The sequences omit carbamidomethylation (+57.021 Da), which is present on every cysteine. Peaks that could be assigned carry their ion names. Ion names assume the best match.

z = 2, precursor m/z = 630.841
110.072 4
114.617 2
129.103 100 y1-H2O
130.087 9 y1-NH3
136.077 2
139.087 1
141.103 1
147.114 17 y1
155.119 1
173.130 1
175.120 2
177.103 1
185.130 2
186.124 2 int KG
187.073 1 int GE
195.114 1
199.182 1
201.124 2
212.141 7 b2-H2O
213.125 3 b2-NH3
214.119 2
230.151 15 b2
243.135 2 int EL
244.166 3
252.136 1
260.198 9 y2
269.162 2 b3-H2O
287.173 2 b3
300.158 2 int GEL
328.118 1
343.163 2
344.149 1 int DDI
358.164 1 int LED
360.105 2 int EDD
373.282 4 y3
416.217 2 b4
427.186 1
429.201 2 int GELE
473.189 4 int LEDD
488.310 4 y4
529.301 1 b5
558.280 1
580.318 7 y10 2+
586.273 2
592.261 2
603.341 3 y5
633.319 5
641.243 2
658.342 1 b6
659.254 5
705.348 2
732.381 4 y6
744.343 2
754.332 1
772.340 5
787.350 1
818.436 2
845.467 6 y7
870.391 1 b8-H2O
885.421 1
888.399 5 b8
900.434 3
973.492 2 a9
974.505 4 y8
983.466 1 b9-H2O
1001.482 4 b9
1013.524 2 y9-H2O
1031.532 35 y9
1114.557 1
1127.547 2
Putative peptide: TKGELEDDIIK
Match probability: 0.99
Modifications: none
Calculated monoisotopic mass: 1259.6609 Da
Bond coverage: 10 of 10
Precursor neutral mass: 1259.667 Da

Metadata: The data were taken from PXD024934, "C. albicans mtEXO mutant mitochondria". The biological material was derived from Candida albicans. Digestion of the proteins employed trypsin. Instrument: LTQ Orbitrap Elite, HCD.